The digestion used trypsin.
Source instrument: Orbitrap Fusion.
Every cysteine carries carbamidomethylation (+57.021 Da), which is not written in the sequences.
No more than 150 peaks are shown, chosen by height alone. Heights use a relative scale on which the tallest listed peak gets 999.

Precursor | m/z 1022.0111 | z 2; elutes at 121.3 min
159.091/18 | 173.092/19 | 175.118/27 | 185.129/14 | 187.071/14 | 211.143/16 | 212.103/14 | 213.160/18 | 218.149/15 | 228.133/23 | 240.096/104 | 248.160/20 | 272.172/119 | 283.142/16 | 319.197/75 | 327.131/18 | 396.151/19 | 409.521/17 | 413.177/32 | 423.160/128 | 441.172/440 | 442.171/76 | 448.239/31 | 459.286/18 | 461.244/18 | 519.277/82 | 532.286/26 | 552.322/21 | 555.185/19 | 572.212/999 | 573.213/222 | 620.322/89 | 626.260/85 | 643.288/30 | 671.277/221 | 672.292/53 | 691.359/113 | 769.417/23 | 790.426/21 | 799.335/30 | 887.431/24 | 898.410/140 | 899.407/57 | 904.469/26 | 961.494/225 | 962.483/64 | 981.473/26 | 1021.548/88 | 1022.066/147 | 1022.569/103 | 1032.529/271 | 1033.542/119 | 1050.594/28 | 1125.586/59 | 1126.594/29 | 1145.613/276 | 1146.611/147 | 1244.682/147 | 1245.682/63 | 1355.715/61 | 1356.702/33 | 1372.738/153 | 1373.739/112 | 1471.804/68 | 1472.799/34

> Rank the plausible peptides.
[Gln->pyro-Glu]-QQSNMVQVIAGNVATAEATK
Estimated probability: 0.99
Not ruled out: none

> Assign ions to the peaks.
b5 572.212 | b4 441.172 | y12 1145.613 | y11 1032.529 | y10 961.494 | b5 iso1 573.213 | b6 671.277 | y14 1372.738 | y13 1244.682 | y12 iso1 1146.611 | b8 898.410 | b4-H2O 423.160 | y7 691.359 | y14 iso1 1373.739 | b2 240.096 | y6 620.322 | y5 519.277 | b4 iso1 442.171 | y3 319.197 | y15 1471.804 | y13 iso1 1245.682 | y14-NH3 1355.715 | b8 iso1 899.407 | y15 iso1 1472.799 | a4 413.177 | y4 448.239 | b7 799.335 | a6 643.288 | y9 904.469 | internal-VQ 228.133 | y8 790.426 | y2 248.160 | internal-AT 173.092 | b5-NH3 555.185 | internal-VI 213.160 | b3 327.131 | internal-IA 185.129 | a2 212.103

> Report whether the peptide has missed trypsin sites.
There are none.